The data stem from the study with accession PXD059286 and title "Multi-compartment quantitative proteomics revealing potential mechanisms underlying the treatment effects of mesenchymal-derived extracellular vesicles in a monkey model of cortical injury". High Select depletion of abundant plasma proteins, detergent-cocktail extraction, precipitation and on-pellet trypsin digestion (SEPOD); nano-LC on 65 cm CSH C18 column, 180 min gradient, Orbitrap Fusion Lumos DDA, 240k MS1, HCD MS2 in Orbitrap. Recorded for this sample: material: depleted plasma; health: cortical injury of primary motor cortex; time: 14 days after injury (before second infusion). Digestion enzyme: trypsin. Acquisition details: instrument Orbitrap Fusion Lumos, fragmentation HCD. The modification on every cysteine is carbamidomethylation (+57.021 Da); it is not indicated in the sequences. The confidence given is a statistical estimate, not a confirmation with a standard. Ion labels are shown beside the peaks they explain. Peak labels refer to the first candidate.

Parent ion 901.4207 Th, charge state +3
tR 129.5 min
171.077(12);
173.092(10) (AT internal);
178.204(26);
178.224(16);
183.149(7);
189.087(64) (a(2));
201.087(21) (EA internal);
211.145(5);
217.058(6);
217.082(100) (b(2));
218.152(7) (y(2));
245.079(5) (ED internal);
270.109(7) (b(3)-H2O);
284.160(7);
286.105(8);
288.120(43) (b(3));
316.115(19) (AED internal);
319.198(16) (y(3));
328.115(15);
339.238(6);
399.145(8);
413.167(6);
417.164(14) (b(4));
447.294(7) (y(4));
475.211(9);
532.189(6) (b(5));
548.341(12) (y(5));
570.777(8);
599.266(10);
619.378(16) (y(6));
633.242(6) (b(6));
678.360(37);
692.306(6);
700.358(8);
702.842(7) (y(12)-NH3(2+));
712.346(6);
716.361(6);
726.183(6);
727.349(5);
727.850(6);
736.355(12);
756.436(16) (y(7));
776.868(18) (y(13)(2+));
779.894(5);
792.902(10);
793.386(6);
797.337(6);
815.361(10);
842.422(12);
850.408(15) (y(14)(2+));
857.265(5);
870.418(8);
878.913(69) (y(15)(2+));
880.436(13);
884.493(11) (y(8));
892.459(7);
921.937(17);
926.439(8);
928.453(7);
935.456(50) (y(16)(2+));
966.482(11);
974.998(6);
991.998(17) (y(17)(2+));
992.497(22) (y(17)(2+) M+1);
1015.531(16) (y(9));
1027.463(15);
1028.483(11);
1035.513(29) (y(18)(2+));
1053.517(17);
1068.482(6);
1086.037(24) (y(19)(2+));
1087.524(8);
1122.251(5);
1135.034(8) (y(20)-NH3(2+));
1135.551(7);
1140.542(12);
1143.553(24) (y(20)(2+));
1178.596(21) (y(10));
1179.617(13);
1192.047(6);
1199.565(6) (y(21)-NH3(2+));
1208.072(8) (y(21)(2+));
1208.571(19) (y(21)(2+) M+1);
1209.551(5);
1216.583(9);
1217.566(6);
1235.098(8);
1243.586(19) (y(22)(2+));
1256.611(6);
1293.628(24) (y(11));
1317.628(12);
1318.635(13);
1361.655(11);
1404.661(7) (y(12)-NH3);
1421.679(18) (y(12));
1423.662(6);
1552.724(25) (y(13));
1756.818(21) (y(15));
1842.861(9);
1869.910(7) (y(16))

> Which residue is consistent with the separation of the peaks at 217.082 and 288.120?
The two peaks differ by 71.038; this matches alanine (A), residue mass 71.037.

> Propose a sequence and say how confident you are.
{"SEAEDTSLLGFMQDYMQHATKTAK": "high, 99%"}

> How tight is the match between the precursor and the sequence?
With a calculated m/z of 901.4194, the error comes to +1.4 ppm.

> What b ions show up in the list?
b2, b3, b4, b5 and b6.

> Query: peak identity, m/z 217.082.
The signal at m/z 217.082 is annotated b(2): the first 2 residues (SE), charge 1+.